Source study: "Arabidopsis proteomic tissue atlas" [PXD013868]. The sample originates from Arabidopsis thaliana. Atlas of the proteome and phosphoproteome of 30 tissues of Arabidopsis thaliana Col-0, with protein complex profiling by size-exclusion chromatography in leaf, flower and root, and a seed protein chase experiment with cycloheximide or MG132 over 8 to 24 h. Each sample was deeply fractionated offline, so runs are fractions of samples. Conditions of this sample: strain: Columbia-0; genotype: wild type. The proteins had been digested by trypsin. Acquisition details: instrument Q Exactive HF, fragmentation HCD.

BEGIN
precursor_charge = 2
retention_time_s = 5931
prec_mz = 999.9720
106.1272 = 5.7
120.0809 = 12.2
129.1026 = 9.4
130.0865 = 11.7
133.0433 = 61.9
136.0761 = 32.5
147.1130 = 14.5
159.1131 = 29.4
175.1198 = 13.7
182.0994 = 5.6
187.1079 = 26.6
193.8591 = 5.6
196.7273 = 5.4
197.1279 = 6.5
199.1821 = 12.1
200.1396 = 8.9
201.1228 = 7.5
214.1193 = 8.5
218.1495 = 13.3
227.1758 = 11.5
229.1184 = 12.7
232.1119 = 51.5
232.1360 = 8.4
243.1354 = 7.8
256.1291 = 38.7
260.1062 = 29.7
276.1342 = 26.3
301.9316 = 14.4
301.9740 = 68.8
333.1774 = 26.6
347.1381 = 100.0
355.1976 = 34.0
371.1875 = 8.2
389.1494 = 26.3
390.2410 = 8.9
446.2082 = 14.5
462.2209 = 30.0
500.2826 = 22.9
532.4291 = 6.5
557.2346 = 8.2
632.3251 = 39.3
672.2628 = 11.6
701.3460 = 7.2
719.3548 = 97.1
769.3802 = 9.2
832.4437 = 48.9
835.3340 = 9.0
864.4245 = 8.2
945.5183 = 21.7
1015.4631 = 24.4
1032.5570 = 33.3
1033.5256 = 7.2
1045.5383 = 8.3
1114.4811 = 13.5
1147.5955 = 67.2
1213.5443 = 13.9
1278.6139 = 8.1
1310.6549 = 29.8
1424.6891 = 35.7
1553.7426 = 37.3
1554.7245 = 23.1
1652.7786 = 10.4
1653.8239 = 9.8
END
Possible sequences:
  SVC[+57.0215]VENYDSLISGLEDAK - 99%
Mods: carbamidomethylation on C3
Theoretical neutral mass: 1997.9252 Da
Explained intensity: 69%
Bond coverage: 15 of 17
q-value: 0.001
Measured neutral mass: 1997.929 Da
Order taken from the database: S1-V2, G13-L14
Peak labels:
ion	m/z
y1-18	129.1026
y1-17	130.0865
immonium C(cam)	133.0433
immonium Y	136.0761
y1	147.1130
a2	159.1131
b2	187.1079
internal-LI-28	199.1821
y2-18	200.1396
y2-17	201.1228
y2	218.1495
internal-LI	227.1758
internal-VE	229.1184
internal-VC[+57.0215]-28	232.1119
internal-LE	243.1354
internal-VC[+57.0215]	260.1062
y3	333.1774
b3	347.1381
internal-C[+57.0215]VE	389.1494
b4	446.2082
y4	462.2209
b5-18	557.2346
y6	632.3251
b6-17	672.2628
y7-18	701.3460
y7	719.3548
y8	832.4437
b7-17	835.3340
y9	945.5183
y10	1032.5570
y11	1147.5955
y12	1310.6549
y13	1424.6891
y14	1553.7426